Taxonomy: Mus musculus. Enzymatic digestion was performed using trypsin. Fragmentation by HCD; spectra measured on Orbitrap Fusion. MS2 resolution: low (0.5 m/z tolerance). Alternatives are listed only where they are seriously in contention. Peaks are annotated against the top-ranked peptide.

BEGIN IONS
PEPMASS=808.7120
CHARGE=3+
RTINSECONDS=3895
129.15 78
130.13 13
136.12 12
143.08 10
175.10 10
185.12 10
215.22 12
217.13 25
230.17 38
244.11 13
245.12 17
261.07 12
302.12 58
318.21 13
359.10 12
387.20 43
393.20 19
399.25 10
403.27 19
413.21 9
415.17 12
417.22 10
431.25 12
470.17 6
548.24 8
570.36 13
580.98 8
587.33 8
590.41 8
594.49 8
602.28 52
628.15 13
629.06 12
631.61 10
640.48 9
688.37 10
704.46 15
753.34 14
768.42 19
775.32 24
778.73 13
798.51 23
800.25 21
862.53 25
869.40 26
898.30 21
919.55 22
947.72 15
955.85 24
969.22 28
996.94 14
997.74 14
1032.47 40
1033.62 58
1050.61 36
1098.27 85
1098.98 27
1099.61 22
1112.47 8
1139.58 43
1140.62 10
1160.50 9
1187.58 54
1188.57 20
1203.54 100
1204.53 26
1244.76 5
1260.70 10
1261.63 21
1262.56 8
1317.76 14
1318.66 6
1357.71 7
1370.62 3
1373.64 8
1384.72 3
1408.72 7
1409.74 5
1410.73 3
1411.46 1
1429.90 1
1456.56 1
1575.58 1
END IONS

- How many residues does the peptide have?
  Peptide length = 19 residues.

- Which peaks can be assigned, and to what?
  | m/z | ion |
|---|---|
| 175.10 | y1 |
| 393.20 | y3 |
| 768.42 | y6 |
| 869.40 | y7 |
| 1032.47 | y8 |
| 1160.50 | y9 |
| 580.98 | y9++ |
| 1261.63 | y10 |
| 631.61 | y10++ |
| 1408.72 | y11 |
| 862.53 | y13++ |
| 919.55 | y14++ |
| 969.22 | y15++ |
| 1033.62 | y16++ |
| 1098.27 | y17++ |
| 775.32 | y18+++ |
| 230.17 | b2 |
| 359.10 | b3 |
| 587.33 | b5 |
| 778.73 | b12++ |
| 1244.76 | y10-NH3 |
| 470.17 | b4-H2O |
| 570.36 | b5-NH3 |
| 136.12 | imm(Y) |
| 1262.56 | y10 M+1 |
| 1409.74 | y11 M+1 |

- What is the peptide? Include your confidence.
  TKEEVNEWFTKYTEMDFAR
Certainty: 0.99

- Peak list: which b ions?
  b2, b3, b5 and b12.

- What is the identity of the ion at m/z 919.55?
  m/z 919.55 is identified as y14++, representing the last 14 residues (NEWFTKYTEMDFAR), charge 2+.

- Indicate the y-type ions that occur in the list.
  y1, y3, y6, y7, y8, y9, y10, y11, y13, y14, y15, y16, y17 and y18.